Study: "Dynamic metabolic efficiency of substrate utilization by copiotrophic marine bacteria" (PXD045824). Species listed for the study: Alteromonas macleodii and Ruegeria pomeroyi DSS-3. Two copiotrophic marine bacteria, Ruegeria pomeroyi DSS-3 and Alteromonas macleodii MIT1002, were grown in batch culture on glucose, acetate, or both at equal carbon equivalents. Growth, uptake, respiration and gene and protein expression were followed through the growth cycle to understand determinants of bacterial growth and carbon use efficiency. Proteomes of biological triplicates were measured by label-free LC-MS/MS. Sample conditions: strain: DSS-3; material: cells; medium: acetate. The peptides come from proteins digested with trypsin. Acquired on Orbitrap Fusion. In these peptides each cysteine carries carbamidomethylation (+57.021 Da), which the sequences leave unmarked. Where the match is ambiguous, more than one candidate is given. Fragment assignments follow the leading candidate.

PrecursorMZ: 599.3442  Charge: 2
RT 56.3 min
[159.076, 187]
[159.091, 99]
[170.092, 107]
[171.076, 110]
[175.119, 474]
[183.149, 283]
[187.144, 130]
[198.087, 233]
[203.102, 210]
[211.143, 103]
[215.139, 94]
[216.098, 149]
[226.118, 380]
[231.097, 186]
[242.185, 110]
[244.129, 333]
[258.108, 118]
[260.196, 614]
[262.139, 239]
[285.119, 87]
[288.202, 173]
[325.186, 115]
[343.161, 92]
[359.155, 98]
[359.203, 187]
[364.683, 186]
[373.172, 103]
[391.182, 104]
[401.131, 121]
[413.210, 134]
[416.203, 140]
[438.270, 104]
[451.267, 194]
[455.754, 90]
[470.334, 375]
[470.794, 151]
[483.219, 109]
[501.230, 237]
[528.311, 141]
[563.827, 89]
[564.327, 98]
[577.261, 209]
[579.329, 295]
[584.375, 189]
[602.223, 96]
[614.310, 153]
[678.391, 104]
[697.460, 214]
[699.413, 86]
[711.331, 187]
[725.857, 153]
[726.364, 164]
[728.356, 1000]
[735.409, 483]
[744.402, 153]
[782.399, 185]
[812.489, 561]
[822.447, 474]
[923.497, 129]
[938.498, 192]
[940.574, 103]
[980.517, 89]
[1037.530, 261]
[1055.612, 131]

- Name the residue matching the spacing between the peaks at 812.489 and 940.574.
  The peaks are 128.085 apart, matching lysine (K) with residue mass 128.095.

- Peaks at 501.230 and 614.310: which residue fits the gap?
  A residue mass of 113.084, that of leucine or isoleucine (L/I), matches the observed gap of 113.080.

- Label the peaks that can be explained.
  b7 = 728.36; y2 = 260.20; y7 = 812.49; y4 = 470.33; b5 = 501.23; y6 = 697.46; b9 = 938.50; y5 = 584.38; b7-NH3 = 711.33; b7^2 = 364.68; b6 = 614.31; y8^2 = 470.79; y9^2 = 528.31; b8^2 = 413.21; y9 = 1055.61; b3 = 258.11; int INP = 325.19; y2-H2O = 242.19; b5-H2O = 483.22; int INPI = 438.27; y8 = 940.57; int DKD = 359.16; y10^2 M+1 = 564.33; int DIN = 343.16; y10^2 = 563.83

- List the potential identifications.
  #1 AADKDINPILK (confidence 99%)
Further peaks fit a co-eluting peptide: GTGGTSGVQYLR/2 at m/z 598.31, with b2 = 159.08; y1 = 175.12; b3 = 216.10; y2 = 288.20; y3 = 451.27; y4 = 579.33; y5 = 678.39; y7 = 822.45; y8 = 923.50; y9 = 980.52